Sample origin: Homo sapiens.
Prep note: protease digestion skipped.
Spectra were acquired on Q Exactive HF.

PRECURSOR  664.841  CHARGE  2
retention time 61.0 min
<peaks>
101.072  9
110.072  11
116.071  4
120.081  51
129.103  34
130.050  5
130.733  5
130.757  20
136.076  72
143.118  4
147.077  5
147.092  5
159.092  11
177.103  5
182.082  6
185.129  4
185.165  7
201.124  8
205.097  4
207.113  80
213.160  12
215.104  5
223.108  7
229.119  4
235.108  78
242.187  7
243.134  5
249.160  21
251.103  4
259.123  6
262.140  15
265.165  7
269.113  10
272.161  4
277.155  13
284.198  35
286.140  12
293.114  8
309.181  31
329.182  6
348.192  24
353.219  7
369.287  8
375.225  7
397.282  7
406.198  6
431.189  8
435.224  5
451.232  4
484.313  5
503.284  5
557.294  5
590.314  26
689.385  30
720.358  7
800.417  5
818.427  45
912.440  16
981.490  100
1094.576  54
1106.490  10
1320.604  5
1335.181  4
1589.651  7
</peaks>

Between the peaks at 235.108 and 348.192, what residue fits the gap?
Difference 113.084, in line with leucine or isoleucine (L/I) (residue mass 113.084).

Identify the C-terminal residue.
Aspartate, D.

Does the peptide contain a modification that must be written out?
Modifications to report: none.

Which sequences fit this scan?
{"AYLYEVSQLKD": "99%"}

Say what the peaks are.
y(8) at 981.49, a(2) at 207.11, b(2) at 235.11, imm. Y at 136.08, y(9) at 1094.58, y(7) at 818.43, y(6) at 689.39, y(5) at 590.31, b(3) at 348.19, YL-CO internal at 249.16, y(2) at 262.14, YL internal at 277.16, imm. Q at 101.07, EV-CO internal at 201.12, YE internal at 293.11, y(3) at 375.23, LK internal at 242.19, SQL internal at 329.18, LYE internal at 406.20, y(4) at 503.28, y(7)-H2O at 800.42, EV internal at 229.12

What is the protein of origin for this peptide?
Cytosolic non-specific dipeptidase (CNDP2, Q96KP4), residues 465 to 475.

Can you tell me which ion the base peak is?
m/z 981.490: y(8), the last 8 residues (YEVSQLKD), charge 1+.